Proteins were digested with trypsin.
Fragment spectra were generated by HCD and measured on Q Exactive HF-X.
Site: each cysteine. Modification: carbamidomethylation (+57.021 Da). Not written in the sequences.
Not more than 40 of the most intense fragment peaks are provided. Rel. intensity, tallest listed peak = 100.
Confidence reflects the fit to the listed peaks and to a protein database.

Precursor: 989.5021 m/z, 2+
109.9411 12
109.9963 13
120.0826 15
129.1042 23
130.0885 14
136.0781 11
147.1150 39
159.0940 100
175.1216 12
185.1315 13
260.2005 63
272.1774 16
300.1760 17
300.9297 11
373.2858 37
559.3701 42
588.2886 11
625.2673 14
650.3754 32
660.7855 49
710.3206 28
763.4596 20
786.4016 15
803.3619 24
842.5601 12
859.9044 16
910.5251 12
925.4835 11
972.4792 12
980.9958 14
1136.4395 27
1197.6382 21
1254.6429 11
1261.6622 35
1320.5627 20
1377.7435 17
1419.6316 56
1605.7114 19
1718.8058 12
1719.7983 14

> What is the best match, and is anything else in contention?
YGNNDDRADDIAVWLLK
How sure: firm

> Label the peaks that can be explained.
  147.1150 y(1) +K
  260.2005 y(2) +L
  373.2858 y(3) +L
  559.3701 y(4) +W
  842.5601 y(7) +IAV
  1136.4395 b(10)
  625.2673 b(11)(2+) +I
  1320.5627 b(12) +A
  660.7855 b(12)(2+)
  1419.6316 b(13) +V
  710.3206 b(13)(2+)
  1605.7114 b(14) +W
  803.3619 b(14)(2+)
  1718.8058 b(15) +L
  859.9044 b(15)(2+)
  129.1042 y(1)-H2O
  130.0885 y(1)-NH3
  980.9958 precursor-NH3(2+)
  185.1315 IA internal
  272.1774 WL-CO internal
  300.1760 WL internal
  136.0781 Y immonium
  159.0940 W immonium
  1719.7983 b(15) isotope

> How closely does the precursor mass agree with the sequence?
Referenced to the computed m/z of 989.4869, the error is +15.4 ppm.

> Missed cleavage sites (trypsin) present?
The count is 1, after R7.